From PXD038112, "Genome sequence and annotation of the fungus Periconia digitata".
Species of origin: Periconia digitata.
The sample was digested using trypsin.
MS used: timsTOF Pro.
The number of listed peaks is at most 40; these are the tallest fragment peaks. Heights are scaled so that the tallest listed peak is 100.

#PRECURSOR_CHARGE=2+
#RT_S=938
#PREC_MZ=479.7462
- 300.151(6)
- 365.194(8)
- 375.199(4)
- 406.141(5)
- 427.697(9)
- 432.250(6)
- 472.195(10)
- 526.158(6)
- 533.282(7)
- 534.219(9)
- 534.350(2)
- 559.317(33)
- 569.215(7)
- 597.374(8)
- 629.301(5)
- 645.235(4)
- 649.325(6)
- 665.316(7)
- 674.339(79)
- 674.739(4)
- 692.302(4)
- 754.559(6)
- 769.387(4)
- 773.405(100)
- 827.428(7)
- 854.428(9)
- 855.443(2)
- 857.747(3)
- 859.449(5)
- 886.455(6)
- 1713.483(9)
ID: NAVDALAER - very strong
Modified residues: none
Molecular formula: C39H67N13O15
Matched intensity: 59%
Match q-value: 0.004
Source protein: Peroxisomal d3,d2-enoyl-CoA isomerase (PDIGIT_LOCUS8758, A0A9W4XL72)
Position in protein: 243-251
Taxon: Periconia digitata
Order not fixed by the main ion series: N1-A2, A5-L6, A7-R9
Fragment matches: 375.199 (y3) | 559.317 (y5) | 674.339 (y6) | 773.405 (y7) | 827.428 (y8-NH3)